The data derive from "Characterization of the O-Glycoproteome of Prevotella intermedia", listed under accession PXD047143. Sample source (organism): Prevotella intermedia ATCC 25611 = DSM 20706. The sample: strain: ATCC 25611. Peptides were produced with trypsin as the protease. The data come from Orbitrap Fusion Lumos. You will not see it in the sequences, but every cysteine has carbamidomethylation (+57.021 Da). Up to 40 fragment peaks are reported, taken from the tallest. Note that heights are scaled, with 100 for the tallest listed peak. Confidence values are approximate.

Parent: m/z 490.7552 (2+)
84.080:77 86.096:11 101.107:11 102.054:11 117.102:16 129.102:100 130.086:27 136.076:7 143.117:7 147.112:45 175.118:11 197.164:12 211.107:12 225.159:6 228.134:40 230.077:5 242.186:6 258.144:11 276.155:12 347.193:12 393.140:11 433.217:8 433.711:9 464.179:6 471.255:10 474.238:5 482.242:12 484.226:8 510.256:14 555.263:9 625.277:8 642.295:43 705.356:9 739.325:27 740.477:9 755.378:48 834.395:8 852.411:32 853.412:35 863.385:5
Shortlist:
* KLNDYAEK | 0.99
Mods: none
Error: -1.6 ppm
Matched intensity: 63%
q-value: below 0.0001
Fragment annotation: 147.112: y1, 276.155: y2, 347.193: y3, 510.256: y4, 625.277: y5, 739.325: y6, 852.411: y7, 242.186: b2, 471.255: b4, 705.356: b6, 834.395: b7, 129.102: y1-H2O, 130.086: y1-NH3, 258.144: y2-H2O, 225.159: b2-NH3, 101.107: a1, 482.242: precursor-NH3++, 393.140: int NDY, 464.179: int NDYA, 84.080: imm K-NH3, 86.096: imm L/I, 102.054: imm E, 136.076: imm Y